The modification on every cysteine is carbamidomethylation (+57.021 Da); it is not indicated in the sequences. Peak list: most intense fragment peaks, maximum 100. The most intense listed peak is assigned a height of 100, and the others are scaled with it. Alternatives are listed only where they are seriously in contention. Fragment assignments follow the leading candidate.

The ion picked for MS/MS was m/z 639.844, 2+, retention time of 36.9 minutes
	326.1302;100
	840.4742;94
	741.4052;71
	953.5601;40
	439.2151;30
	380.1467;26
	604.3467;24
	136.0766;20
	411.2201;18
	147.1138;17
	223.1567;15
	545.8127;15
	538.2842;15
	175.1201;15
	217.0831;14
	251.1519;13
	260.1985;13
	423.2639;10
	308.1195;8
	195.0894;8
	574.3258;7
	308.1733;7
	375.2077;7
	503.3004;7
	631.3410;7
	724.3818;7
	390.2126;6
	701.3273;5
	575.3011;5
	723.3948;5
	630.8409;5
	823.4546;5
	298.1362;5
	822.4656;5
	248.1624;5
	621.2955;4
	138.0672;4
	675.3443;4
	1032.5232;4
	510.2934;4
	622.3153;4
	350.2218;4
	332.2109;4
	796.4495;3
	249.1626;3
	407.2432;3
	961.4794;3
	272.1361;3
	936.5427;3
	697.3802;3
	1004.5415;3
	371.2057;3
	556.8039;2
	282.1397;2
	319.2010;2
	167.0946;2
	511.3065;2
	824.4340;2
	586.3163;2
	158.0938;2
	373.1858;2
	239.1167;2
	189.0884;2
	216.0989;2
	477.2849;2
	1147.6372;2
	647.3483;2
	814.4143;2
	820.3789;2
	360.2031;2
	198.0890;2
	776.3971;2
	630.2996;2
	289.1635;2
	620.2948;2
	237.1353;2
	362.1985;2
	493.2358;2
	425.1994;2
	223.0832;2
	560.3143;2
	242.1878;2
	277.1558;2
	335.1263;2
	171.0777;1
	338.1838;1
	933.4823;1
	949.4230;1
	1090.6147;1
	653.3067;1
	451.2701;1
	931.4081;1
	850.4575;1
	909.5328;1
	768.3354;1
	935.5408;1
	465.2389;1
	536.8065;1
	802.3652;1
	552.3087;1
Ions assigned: 158.0938: y1-NH3, 167.0946: int. GH-CO, 175.1201: y1, 195.0894: int. GH, 198.0890: int. TN-H2O, 216.0989: int. TN, 223.1567: int. HI-CO, 237.1353: int. VH, 239.1167: int. HT, 251.1519: int. HI, 272.1361: y2-NH3, 289.1635: y2, 298.1362: a3, 308.1195: b3-H2O, 308.1733: int. GHI, 326.1302: b3, 338.1838: int. VHT, 350.2218: int. HIV, 362.1985: y6-H2O^2+, 371.2057: y6^2+, 373.1858: y3-NH3, 390.2126: y3, 407.2432: int. GHIV, 411.2201: a4, 439.2151: b4, 451.2701: int. IVHT, 477.2849: y8^2+, 503.3004: y4, 536.8065: y9-H2O^2+, 538.2842: b5, 545.8127: y9^2+, 574.3258: y10^2+, 604.3467: y5, 630.8409: parent-H2O^2+, 631.3410: parent-H2O^2+ M+1, 647.3483: a6, 675.3443: b6, 723.3948: y6-H2O, 724.3818: y6-NH3, 741.4052: y6, 776.3971: b7, 822.4656: y7-H2O, 823.4546: y7-NH3, 840.4742: y7, 935.5408: y8-H2O, 953.5601: y8, 1090.6147: y9, 1147.6372: y10
Rank 1: MGHIVHTLTNR
Certainty: 0.99
Modified residues: none; Chemical formula: C54H91N19O15S; Explained intensity: 73%; Bond coverage: 10 of 10; Protein match: 1,4-alpha-glucan branching enzyme (A0A8R2GAR6); Residues: 442-452; Precursor neutral mass: 1277.673 Da

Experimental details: The sample originates from Bombyx mori. The protein sample was treated with trypsin for digestion. MS2 spectra: HCD, acquired on Orbitrap Exploris 480.